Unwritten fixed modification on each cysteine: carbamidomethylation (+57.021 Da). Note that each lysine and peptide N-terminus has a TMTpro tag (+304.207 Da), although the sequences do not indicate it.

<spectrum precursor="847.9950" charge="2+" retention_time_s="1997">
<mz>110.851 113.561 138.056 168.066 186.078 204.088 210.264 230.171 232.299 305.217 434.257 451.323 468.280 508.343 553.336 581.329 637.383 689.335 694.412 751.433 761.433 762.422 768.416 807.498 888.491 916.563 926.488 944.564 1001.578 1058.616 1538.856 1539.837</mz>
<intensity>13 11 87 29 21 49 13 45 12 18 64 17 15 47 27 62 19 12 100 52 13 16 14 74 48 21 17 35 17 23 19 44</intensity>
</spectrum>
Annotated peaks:
* 451.323 = y1
* 508.343 = y2
* 637.383 = y3
* 751.433 = y4
* 888.491 = y5
* 1001.578 = y6
* 434.257 = b1
* 581.329 = b2
* 694.412 = b3
* 807.498 = b4
* 944.564 = b5
* 553.336 = a2
* 916.563 = a5
* 305.217 = whole tag
Match: EFLLHNEGK 0.99
Modifications: only the fixed ones | Theoretical neutral mass: 1693.9649 Da | Error: +6.2 ppm | Share of listed intensity explained: 57% | Backbone bonds with an ion: 8 of 8 | From protein: Formin-like protein 2 (Fmnl2, A2APV2) | Protein positions: 927-935 | Neutral mass: 1693.975 Da | Order not shown by the fragments: none

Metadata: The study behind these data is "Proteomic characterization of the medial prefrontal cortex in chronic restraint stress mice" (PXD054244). The sample was prepared from Mus musculus. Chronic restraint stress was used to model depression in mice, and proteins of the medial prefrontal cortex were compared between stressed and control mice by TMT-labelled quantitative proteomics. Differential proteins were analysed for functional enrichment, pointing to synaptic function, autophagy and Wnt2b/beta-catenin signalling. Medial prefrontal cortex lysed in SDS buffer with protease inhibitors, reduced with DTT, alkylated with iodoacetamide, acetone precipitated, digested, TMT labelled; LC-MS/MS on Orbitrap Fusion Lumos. Experimental condition: material: medial prefrontal cortex. Digestion of the proteins employed trypsin. Instrument = Orbitrap Fusion Lumos.